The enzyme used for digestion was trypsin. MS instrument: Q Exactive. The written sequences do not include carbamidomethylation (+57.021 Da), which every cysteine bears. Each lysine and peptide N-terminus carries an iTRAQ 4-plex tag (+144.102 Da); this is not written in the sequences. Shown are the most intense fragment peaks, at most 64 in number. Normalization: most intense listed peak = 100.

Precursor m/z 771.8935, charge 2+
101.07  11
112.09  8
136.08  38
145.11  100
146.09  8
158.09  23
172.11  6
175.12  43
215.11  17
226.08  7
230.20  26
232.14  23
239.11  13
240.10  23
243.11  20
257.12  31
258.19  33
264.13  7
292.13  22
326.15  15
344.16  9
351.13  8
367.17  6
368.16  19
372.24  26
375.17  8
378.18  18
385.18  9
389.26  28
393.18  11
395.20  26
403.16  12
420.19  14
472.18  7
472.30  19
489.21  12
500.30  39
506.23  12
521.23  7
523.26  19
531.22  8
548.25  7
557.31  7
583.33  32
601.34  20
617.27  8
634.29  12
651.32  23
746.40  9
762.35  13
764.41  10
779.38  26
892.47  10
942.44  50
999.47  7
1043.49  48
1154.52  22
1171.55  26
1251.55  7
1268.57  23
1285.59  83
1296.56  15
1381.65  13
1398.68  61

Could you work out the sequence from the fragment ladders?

The precursor sits at m/z 771.8935 with charge 2+, so the neutral mass is 1541.772 Da.

y ladder, read from the C-terminal end, beginning with water plus a proton (19.018):
y1 175.12: +156.10 = R
y2 232.14: +57.02 = G
y3 395.20: +163.06 = Y
y4 523.26: +128.06 = Q
y5 651.32: +128.06 = Q
y6 779.38: +128.06 = Q
y7 942.44: +163.06 = Y
y8 1043.49: +101.05 = T
y9 1171.55: +128.06 = Q
y10 1285.59: +114.04 = N
End of the y ladder to MH+: 257.19 = L/I with the terminal +144.10

We read the b series from the N-terminus, starting from a proton (1.007):
b1 258.19: +257.18 = L/I with the terminal +144.10
b2 372.24: +114.05 = N
b3 500.30: +128.06 = Q
b4 601.34: +101.04 = T
b5 764.41: +163.07 = Y
b6 892.47: +128.06 = Q

The peptide that matches is INQTYQQQYGR, with a calculated mass of 1541.771 Da. The mass differences alone cannot distinguish L from I.

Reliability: high
Marked peaks: 101.07 imm. Q, 112.09 imm. R-NH3, 136.08 imm. Y, 145.11 intact tag, 158.09 y1-NH3, 175.12 y1, 215.11 y2-NH3, 230.20 a1, 232.14 y2, 243.11 internal-NQ, 257.12 internal-QQ, 258.19 b1, 264.13 internal-YQ-CO, 292.13 internal-YQ, 326.15 internal-NQT-H2O, 344.16 internal-NQT, 372.24 b2, 375.17 internal-QTY-H2O, 378.18 y3-NH3, 385.18 internal-QQQ, 393.18 internal-QTY, 395.20 y3, 420.19 internal-YQQ, 472.30 a3, 500.30 b3, 506.23 y4-NH3, 521.23 internal-QTYQ, 523.26 y4, 548.25 internal-YQQQ, 583.33 b4-H2O, 601.34 b4, 634.29 y5-NH3, 651.32 y5, 746.40 b5-H2O, 762.35 y6-NH3, 764.41 b5, 779.38 y6, 892.47 b6, 942.44 y7, 1043.49 y8, 1154.52 y9-NH3, 1171.55 y9, 1268.57 y10-NH3, 1285.59 y10